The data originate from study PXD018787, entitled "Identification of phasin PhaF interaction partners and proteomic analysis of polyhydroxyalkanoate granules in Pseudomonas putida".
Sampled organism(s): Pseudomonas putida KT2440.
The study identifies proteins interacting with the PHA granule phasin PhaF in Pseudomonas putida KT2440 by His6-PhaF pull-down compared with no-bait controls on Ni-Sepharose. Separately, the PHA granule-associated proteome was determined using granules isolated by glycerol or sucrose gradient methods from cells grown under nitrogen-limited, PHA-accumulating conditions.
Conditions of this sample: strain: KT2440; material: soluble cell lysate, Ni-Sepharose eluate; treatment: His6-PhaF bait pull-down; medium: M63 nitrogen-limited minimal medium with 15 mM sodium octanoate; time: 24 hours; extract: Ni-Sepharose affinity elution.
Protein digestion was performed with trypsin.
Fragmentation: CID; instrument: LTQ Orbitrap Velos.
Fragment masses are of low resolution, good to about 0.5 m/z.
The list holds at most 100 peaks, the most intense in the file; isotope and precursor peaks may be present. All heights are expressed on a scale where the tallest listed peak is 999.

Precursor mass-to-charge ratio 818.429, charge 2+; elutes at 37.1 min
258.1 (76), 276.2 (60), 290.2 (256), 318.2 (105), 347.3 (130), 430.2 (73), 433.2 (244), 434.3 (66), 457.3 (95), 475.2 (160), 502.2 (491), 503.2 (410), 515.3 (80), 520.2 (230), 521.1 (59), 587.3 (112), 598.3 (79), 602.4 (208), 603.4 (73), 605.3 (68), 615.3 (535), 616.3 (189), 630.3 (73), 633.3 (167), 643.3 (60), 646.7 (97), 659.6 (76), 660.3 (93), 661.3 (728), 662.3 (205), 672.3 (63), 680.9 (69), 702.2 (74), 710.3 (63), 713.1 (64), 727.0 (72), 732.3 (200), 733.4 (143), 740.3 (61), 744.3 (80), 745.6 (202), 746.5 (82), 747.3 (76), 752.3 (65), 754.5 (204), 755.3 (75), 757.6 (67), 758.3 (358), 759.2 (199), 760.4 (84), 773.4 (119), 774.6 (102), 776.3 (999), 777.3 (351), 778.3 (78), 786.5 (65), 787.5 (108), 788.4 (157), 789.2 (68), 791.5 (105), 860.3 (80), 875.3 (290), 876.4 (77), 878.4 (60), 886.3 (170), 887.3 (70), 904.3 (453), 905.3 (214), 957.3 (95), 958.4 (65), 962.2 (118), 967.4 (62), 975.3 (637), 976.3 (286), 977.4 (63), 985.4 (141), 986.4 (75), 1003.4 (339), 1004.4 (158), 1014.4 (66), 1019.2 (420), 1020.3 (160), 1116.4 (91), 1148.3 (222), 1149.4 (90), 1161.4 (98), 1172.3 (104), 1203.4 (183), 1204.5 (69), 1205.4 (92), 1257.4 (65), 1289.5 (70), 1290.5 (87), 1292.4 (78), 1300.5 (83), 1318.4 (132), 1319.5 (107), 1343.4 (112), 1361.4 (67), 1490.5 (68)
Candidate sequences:
  (+57.02)-LFDSLVKDGEKAEK (high)
Mods: carbamidomethylation on the N-terminus
Protein: Polyhydroxyalkanoate granule-associated protein GA2 (PP_5007, Q88D21)
Location: 43-56
Organism: Pseudomonas putida
Measured neutral mass: 1634.843 Da
Order not shown by the fragments: L1-F2, G9-E10, E13-K14
Peak identities:
276.2  y2 +EK
347.3  y3 +A
475.2  y4 +K
661.3  y6 +GE
776.3  y7 +D
904.3  y8 +K
1003.4  y9 +V
1116.4  y10 +L
1203.4  y11 +S
602.4  y11^2
1318.4  y12 +D
318.2  b2 +(+57.02)-LF
433.2  b3 +D
520.2  b4 +S
633.3  b5 +L
732.3  b6 +V
860.3  b7 +K
975.3  b8 +D
1161.4  b10 +GE
1289.5  b11 +K
258.1  y2-H2O
457.3  y4-H2O
643.3  y6-H2O
886.3  y8-H2O
985.4  y9-H2O
615.3  b5-H2O
1014.4  b9-H2O
290.2  a2
605.3  a5
502.2  b4-H2O or y9^2
434.3  b3 iso1
521.1  b4 iso1
616.3  b5-H2O iso1
662.3  y6 iso1
777.3  y7 iso1
905.3  y8 iso1
976.3  b8 iso1
1004.4  y9 iso1
1204.5  y11 iso1
1319.5  y12 iso1